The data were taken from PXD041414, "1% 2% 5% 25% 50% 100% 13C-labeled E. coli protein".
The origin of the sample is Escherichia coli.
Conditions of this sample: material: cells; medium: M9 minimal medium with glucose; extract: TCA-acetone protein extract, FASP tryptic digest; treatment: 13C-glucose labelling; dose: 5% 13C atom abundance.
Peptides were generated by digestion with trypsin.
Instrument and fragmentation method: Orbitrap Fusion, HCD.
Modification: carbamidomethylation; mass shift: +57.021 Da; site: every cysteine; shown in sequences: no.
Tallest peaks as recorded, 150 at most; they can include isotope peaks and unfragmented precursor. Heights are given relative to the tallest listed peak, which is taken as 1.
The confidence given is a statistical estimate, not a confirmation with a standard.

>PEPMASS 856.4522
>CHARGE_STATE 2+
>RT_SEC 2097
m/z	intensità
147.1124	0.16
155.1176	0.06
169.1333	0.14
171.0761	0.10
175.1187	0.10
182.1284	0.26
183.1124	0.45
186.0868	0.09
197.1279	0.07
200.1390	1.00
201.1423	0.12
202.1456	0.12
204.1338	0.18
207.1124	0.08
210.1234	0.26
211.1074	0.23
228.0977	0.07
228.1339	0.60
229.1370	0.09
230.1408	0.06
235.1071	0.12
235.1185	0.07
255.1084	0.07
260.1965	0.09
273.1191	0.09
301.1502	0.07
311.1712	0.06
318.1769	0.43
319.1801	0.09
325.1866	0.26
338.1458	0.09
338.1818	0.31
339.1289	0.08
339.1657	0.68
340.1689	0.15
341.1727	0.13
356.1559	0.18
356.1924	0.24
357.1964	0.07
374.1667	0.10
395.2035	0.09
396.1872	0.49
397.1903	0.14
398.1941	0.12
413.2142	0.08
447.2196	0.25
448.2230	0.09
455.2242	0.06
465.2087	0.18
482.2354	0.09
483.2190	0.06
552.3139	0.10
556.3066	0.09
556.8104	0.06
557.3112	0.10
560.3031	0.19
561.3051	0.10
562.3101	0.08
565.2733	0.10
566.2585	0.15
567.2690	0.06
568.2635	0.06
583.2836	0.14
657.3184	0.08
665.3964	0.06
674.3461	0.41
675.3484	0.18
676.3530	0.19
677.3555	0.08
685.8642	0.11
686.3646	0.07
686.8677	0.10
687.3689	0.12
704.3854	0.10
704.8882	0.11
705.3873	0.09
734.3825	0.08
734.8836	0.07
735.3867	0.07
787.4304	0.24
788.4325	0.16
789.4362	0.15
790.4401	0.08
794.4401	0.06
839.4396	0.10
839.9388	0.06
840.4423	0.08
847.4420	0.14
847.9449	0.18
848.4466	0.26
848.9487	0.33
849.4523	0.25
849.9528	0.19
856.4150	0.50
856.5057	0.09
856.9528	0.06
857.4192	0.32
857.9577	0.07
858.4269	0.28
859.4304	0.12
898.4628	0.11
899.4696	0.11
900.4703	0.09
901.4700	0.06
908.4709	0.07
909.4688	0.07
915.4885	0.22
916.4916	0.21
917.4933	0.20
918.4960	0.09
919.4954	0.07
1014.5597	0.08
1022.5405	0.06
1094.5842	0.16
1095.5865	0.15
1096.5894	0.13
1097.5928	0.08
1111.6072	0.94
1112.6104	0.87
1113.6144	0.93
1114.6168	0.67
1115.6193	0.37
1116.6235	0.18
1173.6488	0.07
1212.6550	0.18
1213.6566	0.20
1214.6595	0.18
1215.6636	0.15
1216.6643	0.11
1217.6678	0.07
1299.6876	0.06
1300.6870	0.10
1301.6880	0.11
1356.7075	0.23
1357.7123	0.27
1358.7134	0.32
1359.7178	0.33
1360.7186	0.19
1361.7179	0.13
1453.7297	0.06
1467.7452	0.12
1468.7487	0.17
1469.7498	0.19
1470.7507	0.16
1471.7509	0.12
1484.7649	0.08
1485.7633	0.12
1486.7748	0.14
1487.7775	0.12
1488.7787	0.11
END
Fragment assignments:
- 147.1124: y1
- 169.1333: internal-PV-28
- 186.0868: internal-QG
- 197.1279: internal-PV
- 200.1390: a2
- 201.1423: a2 isotope
- 204.1338: y2
- 210.1234: b2-18
- 211.1074: b2-17
- 228.1339: b2
- 229.1370: b2 isotope
- 255.1084: internal-QGS-18
- 273.1191: internal-QGS
- 301.1502: y3-17
- 318.1769: y3
- 319.1801: y3 isotope
- 325.1866: internal-PVQ
- 338.1818: b3-18
- 339.1657: b3-17
- 340.1689: b3-17 isotope
- 356.1924: b3
- 357.1964: b3 isotope
- 374.1667: internal-QGST
- 395.2035: b4-18
- 396.1872: b4-17
- 397.1903: b4-17 isotope
- 413.2142: b4
- 447.2196: y4
- 448.2230: y4 isotope
- 482.2354: b5-18
- 483.2190: b5-17
- 552.3139: internal-PVQLN
- 556.3066: y10^2
- 556.8104: y10^2 isotope
- 560.3031: y5
- 561.3051: y5 isotope
- 583.2836: b6-18
- 657.3184: y6-17
- 665.3964: internal-PVQLNL
- 674.3461: y6
- 675.3484: y6 isotope
- 787.4304: y7
- 788.4325: y7 isotope
- 789.4362: y7 2nd isotope
- 790.4401: y7 3rd isotope
- 847.4420: p-18^2
- 847.9449: p-17^2
- 848.4466: p-17^2 isotope
- 848.9487: p-17^2 2nd isotope
- 849.4523: p-17^2 3rd isotope
- 898.4628: y8-17
- 899.4696: y8-17 isotope
- 900.4703: y8-17 2nd isotope
- 901.4700: y8-17 3rd isotope
- 915.4885: y8
- 916.4916: y8 isotope
- 917.4933: y8 2nd isotope
- 918.4960: y8 3rd isotope
- 1014.5597: y9
- 1094.5842: y10-17
- 1095.5865: y10-17 isotope
- 1096.5894: y10-17 2nd isotope
- 1097.5928: y10-17 3rd isotope
- 1111.6072: y10
- 1112.6104: y10 isotope
- 1113.6144: y10 2nd isotope
- 1114.6168: y10 3rd isotope
- 1212.6550: y11
- 1213.6566: y11 isotope
- 1214.6595: y11 2nd isotope
- 1215.6636: y11 3rd isotope
- 1299.6876: y12
- 1300.6870: y12 isotope
- 1301.6880: y12 2nd isotope
- 1356.7075: y13
- 1357.7123: y13 isotope
- 1358.7134: y13 2nd isotope
- 1359.7178: y13 3rd isotope
- 1467.7452: y14-17
- 1468.7487: y14-17 isotope
- 1469.7498: y14-17 2nd isotope
- 1470.7507: y14-17 3rd isotope
- 1484.7649: y14
- 1485.7633: y14 isotope
- 1486.7748: y14 2nd isotope
- 1487.7775: y14 3rd isotope
Likeliest peptide: QVQGSTPVQLNLENGK, 0.99
Chemical formula: C72H122N22O26
Calculated mass: 1710.8901 Da
Precursor error: -0.1 ppm
Intensity explained: 70%
Backbone bonds with an ion: 14 of 15
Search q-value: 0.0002
Protein: Multidrug resistance protein MdtE (mdtE, Q8X4L0)
Protein positions: 233-248
Measured neutral mass: 1710.890 Da
Residues whose order the peaks leave open: Q1-V2